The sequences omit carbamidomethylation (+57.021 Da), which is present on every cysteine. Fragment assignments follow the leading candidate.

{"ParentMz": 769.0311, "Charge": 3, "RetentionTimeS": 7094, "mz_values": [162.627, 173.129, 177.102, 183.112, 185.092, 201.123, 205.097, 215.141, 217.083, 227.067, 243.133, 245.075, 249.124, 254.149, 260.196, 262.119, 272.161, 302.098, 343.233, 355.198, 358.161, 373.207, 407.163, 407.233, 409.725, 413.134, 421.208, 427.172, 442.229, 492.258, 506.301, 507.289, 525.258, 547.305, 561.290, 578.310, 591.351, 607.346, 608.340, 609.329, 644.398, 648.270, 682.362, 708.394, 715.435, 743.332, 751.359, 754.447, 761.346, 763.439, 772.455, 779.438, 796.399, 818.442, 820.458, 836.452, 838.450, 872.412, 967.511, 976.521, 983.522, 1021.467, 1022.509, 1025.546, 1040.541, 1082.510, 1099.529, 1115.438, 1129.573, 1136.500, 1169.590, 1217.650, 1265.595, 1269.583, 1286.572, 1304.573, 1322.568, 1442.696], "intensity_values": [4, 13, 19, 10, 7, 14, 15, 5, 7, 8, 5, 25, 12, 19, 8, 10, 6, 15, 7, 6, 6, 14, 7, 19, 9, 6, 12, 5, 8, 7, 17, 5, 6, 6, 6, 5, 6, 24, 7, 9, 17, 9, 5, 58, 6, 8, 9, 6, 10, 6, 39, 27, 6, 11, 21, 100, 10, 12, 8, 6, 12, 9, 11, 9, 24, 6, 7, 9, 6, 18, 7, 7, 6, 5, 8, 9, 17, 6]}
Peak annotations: 836.452 y8, 708.394 y6, 772.455 y8-CH4SO, 779.438 y7, 245.075 int(ED), 1040.541 y10, 607.346 y5, 407.233 y3, 254.149 b3-H2O, 177.102 int(GF-CO), 1136.500 b10, 506.301 y4, 1322.568 b12, 644.398 y6-CH4SO, 302.098 int(DEG), 205.097 int(GF), 201.123 b2, 373.207 b4, 173.129 a2, 983.522 y9, 818.442 y8-H2O, 183.112 b2-H2O, 262.119 int(GFG), 761.346 b7-H2O, 1304.573 b12-H2O, 1021.467 b9, 409.725 y8-H2O^2, 260.196 y2, 227.067 int(ED-H2O), 442.229 b5-H2O, 343.233 y3-CH4SO, 217.083 int(ED-CO), 492.258 y9^2, 1169.590 y11, 715.435 y7-CH4SO, 355.198 b4-H2O, 272.161 b3, 358.161 int(LED), 561.290 b6, 215.141 int(LE-CO), 243.133 int(LE)
Best candidate: LSATSTW[Dioxidation]LEDEGFGATTVM[Oxidation]LK (90%)
Modified residues: dioxidation on W7 and oxidation on M19; Share of listed intensity explained: 70%; Backbone bonds with an ion: 15 of 20; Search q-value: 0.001; Neutral mass: 2304.071 Da

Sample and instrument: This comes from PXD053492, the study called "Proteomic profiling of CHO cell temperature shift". Sample origin: Cricetulus griseus. The sample: strain: CHO-K1 (monoclonal antibody producing); material: cells; medium: SFM-II; treatment: 37 °C (no shift). The proteins were cleaved with trypsin. Precursors were fragmented using HCD; instrument: Orbitrap Eclipse.